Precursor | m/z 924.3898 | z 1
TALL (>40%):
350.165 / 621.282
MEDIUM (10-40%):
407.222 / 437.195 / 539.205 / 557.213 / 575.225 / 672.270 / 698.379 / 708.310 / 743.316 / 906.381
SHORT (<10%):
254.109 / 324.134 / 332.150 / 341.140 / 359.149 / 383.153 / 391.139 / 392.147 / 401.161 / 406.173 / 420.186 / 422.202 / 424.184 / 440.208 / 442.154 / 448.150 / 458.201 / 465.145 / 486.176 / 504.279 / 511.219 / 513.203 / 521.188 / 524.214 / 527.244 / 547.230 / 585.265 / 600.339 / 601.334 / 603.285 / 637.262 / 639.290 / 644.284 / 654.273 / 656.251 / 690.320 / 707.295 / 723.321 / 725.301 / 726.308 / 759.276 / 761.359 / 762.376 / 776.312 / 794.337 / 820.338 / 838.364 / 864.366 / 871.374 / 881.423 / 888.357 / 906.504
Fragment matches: 350.165 is y3 +PAY; 437.195 is y4 +S; 524.214 is y5 +S; 621.282 is y6 +P; 708.310 is y7 +S; 401.161 is b4; 575.225 is b6 +SS; 672.270 is b7 +P; 743.316 is b8 +A; 332.150 is y3-H2O; 603.285 is y6-H2O; 383.153 is b4-H2O; 557.213 is b6-H2O; 654.273 is b7-H2O; 725.301 is b8-H2O; 547.230 is a6; 644.284 is a7; 906.381 is precursor-H2O; 359.149 is internal SPSS; 440.208 is internal PSSPA
Possible sequences:
1) SESPSSPAY	confident
Mass error: -5.1 ppm | Intensity explained: 62% | Order taken from the database: S1-E2

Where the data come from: Biological source: Homo sapiens. Experimental condition: material: pleural effusion cells; clinical group: epithelioid malignant pleural mesothelioma; extract: HLA class I peptides (W6/32 immunoprecipitation). No protease was added before measurement. Data acquired on Bruker Daltonics timsTOF series.